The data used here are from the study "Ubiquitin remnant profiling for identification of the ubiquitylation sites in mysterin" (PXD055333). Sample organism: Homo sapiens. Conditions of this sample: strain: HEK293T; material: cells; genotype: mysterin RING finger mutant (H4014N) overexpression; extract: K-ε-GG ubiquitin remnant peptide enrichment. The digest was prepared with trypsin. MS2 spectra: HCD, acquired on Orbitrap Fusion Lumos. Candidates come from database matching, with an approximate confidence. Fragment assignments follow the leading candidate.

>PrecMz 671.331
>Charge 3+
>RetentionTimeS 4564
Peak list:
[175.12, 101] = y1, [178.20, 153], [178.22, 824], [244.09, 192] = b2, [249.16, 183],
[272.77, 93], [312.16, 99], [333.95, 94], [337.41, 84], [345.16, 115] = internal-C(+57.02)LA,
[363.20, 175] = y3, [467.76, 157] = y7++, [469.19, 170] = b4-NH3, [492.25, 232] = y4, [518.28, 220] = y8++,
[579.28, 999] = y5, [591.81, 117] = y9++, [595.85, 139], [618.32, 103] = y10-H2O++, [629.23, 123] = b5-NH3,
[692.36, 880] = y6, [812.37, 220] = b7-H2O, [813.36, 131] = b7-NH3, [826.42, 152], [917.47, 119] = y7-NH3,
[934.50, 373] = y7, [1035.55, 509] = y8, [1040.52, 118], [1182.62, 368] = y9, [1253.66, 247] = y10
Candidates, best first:
* QDLEC(+57.02)LAFTK(+114.04)LSETSR (99%)
Formula: C84H138N24O31S
Monoisotopic mass: 2010.9681 Da
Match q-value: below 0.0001
Protein: HAUS augmin-like complex subunit 6 (HAUS6, Q7Z4H7)
Position in protein: 695-710
Species: Homo sapiens
Residues the ladder does not order: Q1-D2, L3-L6, T14-S15